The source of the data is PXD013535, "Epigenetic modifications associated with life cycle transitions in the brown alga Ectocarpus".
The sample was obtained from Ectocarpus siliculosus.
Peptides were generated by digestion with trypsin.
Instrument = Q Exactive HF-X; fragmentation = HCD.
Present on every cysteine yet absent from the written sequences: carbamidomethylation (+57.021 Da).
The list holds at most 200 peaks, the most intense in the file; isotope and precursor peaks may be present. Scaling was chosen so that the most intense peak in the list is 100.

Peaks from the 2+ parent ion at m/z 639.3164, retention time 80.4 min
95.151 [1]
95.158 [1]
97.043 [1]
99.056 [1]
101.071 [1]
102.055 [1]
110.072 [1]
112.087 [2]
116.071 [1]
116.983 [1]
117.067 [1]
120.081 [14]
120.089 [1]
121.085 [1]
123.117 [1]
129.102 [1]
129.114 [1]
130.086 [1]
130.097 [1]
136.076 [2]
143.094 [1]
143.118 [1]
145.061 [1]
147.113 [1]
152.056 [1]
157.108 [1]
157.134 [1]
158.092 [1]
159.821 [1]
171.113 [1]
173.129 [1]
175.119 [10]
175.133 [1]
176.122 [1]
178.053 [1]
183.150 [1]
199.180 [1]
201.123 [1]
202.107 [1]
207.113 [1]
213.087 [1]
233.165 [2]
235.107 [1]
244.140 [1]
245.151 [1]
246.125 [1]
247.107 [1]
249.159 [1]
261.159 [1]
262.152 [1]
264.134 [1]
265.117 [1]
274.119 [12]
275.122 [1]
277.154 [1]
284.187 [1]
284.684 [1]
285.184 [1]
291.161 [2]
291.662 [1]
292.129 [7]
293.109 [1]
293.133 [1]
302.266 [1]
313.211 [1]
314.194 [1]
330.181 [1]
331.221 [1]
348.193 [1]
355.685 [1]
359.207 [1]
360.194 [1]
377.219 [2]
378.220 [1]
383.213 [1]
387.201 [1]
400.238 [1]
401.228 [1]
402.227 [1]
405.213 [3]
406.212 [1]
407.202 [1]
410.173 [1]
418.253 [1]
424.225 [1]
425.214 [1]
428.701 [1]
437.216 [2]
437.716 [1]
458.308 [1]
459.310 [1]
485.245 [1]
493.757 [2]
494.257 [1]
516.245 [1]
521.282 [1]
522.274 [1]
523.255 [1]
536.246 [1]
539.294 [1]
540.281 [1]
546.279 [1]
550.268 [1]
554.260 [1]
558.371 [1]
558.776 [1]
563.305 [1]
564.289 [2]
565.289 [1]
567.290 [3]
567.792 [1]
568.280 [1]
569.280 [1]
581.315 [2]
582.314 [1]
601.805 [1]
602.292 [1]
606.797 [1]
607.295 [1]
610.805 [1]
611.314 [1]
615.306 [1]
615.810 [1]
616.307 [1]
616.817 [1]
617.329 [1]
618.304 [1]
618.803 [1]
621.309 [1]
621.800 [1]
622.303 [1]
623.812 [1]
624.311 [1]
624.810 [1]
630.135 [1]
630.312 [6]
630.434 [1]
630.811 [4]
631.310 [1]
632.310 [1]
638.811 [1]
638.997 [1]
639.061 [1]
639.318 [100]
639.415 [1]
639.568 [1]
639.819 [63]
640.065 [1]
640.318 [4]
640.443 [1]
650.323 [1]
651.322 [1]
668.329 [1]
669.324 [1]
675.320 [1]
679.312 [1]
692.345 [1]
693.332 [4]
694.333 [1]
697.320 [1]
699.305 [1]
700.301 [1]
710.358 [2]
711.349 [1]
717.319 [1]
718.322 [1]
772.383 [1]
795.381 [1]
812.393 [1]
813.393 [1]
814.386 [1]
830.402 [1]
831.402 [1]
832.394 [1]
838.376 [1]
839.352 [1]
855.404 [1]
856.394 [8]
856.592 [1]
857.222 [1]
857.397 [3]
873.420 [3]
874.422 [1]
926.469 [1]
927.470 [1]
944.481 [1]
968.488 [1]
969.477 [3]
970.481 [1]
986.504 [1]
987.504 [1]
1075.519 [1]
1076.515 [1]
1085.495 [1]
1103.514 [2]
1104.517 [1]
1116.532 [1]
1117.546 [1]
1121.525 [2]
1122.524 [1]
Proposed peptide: GSFLYEYSRR [99%]
Modified residues: none; Chemical formula: C58H84N16O17; Share of listed intensity explained: 87%; Backbone bonds with an ion: 9 of 9; Protein: Albumin (ALB, P02769); Position in protein: 351-360; Species: Bos taurus; Residues the ladder does not order: none
Marked peaks:
y1 175.119
y2 331.221
y3 418.253
y4 581.315
y5 710.358
y5^2 355.685
y6 873.420
y6^2 437.216
y7 986.504
y7^2 493.757
y8^2 567.290
y9^2 610.805
b2 145.061
b3 292.129
b4 405.213
b5 568.280
b6 697.320
b9 1103.514
y1-H2O 157.108
y1-NH3 158.092
y2-H2O 313.211
y2-NH3 314.194
y3-H2O 400.238
y3-NH3 401.228
y4-H2O 563.305
y4-NH3 564.289
y5-H2O 692.345
y5-NH3 693.332
y6-H2O 855.404
y6-NH3 856.394
y6-NH3^2 428.701
y7-H2O 968.488
y7-NH3 969.477
y7-NH3^2 485.245
y8-NH3^2 558.776
y9-H2O^2 601.805
y9-NH3^2 602.292
b3-H2O 274.119
b4-H2O 387.201
b5-H2O 550.268
b6-H2O 679.312
b9-H2O 1085.495
a2 117.067
a3 264.134
a4 377.219
a5 540.281
a6 669.324
a9 1075.519
p-H2O^2 630.312
p^2 639.318
int(SF-CO) 207.113
int(FL-CO) 233.165
int(SF) 235.107
int(SR) 244.140
int(LY-CO) 249.159
int(FL) 261.159
int(LY) 277.154
int(SFL-H2O) 330.181
int(SFL) 348.193
int(YSR) 407.202
int(FLY) 424.225
int(EYSR) 536.246
imm E 102.055
imm R-NH3 112.087
imm F 120.081
imm R 129.114
imm Y 136.076
imm F isotope 121.085
y1 isotope 176.122
b3-H2O isotope 275.122
b3 isotope 293.133
a4 isotope 378.220
y3-NH3 isotope 402.227
y6^2 isotope 437.716
y7^2 isotope 494.257
y4-NH3 isotope 565.289
y8^2 isotope 567.792
b5 isotope 569.280
y4 isotope 582.314
p-H2O^2 isotope 630.811
p-H2O^2 2nd isotope 631.310
p^2 isotope 639.819
p^2 2nd isotope 640.318
y5-NH3 isotope 694.333
y6-NH3 isotope 857.397
y6 isotope 874.422
y7-NH3 isotope 970.481
y7 isotope 987.504
a9 isotope 1076.515
b9 isotope 1104.517